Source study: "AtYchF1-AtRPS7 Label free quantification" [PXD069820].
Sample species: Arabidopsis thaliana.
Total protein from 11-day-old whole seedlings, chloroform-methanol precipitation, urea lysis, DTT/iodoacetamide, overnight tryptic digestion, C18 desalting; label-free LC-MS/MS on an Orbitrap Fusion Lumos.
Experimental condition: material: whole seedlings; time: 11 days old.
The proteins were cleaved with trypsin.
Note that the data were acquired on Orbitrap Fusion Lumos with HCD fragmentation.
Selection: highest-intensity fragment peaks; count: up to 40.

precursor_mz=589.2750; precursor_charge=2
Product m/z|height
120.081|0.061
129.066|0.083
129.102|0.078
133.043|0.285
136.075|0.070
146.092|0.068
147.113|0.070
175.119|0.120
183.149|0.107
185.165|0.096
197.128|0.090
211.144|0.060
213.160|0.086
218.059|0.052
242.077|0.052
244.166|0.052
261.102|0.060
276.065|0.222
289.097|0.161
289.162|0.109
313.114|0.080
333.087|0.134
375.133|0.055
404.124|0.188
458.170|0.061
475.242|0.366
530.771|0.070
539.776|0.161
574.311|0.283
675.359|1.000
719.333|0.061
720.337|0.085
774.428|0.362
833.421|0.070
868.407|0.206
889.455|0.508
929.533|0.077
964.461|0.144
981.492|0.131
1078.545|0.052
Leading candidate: AGC(cam)DVTVWNR (99%)
Chemical formula: C49H76N16O16S; Monoisotopic mass: 1176.5346 Da; Error: +0.7 ppm; Intensity explained: 66%; Bonds covered: 8 of 9; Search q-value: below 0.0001
Peak assignments:
175.119 y1
289.162 y2
475.242 y3
574.311 y4
675.359 y5
774.428 y6
889.455 y7
129.066 b2
289.097 b3
404.124 b4
261.102 a3
218.059 internal GC(cam)
276.065 internal C(cam)D
333.087 internal GC(cam)D
375.133 internal C(cam)DV
133.043 imm(C(cam))